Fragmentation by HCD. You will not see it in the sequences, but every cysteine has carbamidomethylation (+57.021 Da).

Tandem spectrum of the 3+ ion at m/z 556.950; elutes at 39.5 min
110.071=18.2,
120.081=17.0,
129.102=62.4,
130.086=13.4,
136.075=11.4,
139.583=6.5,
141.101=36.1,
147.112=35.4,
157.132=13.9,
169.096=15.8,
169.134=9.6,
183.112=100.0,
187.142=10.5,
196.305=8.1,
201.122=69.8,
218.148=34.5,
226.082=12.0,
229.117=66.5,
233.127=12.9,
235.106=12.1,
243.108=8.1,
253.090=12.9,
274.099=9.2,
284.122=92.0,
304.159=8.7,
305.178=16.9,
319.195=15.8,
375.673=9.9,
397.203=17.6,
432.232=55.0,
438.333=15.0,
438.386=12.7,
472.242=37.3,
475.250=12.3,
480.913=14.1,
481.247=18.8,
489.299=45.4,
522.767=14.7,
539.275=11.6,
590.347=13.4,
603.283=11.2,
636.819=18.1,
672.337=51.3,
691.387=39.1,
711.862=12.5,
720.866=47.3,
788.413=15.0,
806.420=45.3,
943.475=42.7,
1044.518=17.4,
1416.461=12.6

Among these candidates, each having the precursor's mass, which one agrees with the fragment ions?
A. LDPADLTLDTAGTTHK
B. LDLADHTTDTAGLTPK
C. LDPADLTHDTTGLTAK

LDPADLTHDTTGLTAK, listed as C.

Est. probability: 0.99
Fragment matches:
| m/z | ion |
|---|---|
| 147.112 | y1+ +K |
| 218.148 | y2+ +A |
| 319.195 | y3+ +T |
| 489.299 | y5+ +GL |
| 590.347 | y6+ +T |
| 691.387 | y7+ +T |
| 806.420 | y8+ +D |
| 943.475 | y9+ +H |
| 472.242 | y9++ |
| 1044.518 | y10+ +T |
| 522.767 | y10++ |
| 636.819 | y12++ +DL |
| 672.337 | y13++ +A |
| 720.866 | y14++ +P |
| 480.913 | y14+++ |
| 229.117 | b2+ +LD |
| 397.203 | b4+ +PA |
| 129.102 | y1-H2O+ |
| 130.086 | y1-NH3+ |
| 788.413 | y8-H2O+ |
| 711.862 | y14-H2O++ |
| 201.122 | a2+ |
| 141.101 | internal-PA-CO |
| 169.096 | internal-PA |
| 253.090 | internal-HD |
| 284.122 | internal-DPA |
| 110.071 | immonium H |
| 481.247 | y14+++ iso1 |